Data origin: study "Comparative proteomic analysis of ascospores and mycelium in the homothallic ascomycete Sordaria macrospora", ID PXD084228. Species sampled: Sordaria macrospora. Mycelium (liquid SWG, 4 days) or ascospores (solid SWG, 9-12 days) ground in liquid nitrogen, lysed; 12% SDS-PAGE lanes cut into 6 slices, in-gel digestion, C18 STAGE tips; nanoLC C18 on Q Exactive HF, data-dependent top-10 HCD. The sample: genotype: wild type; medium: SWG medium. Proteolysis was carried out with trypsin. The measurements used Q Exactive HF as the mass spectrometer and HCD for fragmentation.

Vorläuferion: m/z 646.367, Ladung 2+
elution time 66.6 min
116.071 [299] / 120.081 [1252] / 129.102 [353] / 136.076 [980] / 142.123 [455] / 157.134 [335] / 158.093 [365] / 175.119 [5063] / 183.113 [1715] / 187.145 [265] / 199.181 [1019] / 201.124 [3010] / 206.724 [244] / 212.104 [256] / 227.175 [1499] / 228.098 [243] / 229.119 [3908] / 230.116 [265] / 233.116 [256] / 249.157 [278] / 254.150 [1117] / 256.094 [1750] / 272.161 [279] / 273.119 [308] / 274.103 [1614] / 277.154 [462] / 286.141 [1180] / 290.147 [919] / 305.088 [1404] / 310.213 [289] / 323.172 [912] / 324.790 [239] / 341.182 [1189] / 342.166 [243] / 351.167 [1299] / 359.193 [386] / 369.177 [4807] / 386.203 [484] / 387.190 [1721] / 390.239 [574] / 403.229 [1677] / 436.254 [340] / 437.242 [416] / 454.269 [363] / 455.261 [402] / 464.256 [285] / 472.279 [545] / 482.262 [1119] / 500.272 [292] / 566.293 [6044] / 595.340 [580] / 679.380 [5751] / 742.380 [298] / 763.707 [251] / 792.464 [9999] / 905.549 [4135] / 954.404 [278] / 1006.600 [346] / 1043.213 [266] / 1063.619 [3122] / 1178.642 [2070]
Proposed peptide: LDGTILLYIDR
How sure: secure
Modified residues: none; Calculated mass: 1290.7184 Da; Matched intensity: 81%; Bond coverage: 10 of 10; Measured neutral mass: 1290.719 Da
Assignments:
- y1, 175.119
- y2, 290.147
- y3, 403.229
- y4, 566.293
- y5, 679.380
- y6, 792.464
- y7, 905.549
- y8, 1006.600
- y9, 1063.619
- y10, 1178.642
- b2, 229.119
- b3, 286.141
- b4, 387.190
- b5, 500.272
- y1-NH3, 158.093
- y2-NH3, 273.119
- y3-NH3, 386.203
- b4-H2O, 369.177
- b5-H2O, 482.262
- a2, 201.124
- a4, 359.193
- a5, 472.279
- internal-IL-CO, 199.181
- internal-IL, 227.175
- internal-GTI-H2O, 254.150
- internal-DGT-H2O, 256.094
- internal-GTI, 272.161
- internal-DGT, 274.103
- internal-LY, 277.154
- internal-LLY, 390.239
- imm(Y), 136.076